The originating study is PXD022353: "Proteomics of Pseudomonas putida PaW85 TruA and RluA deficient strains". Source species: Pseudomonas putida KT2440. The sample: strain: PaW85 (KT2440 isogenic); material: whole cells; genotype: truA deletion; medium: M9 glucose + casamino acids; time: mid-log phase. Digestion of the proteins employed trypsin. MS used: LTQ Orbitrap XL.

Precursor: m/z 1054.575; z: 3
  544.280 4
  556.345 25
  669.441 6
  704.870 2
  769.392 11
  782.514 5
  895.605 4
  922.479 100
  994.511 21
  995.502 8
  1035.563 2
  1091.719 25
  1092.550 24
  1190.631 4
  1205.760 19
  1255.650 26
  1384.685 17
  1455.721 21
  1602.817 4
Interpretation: MAAERPQPIPVFAEMSSINPVIILPGALAK picked at isotope +1, probability 25%; MAAERPQPIPVFAEMSSIN(deam)PVIILPGALAK, probability 10%
Measured neutral mass: 3160.703 Da (M+1 peak)
Matched peaks (best match): 556.345 = y6, 782.514 = y8, 895.605 = y9, 1091.719 = y11, 1205.760 = y12, 994.511 = b9, 1190.631 = b11, 704.870 = b13^2, 769.392 = b14^2, 544.280 = int(PVFAE)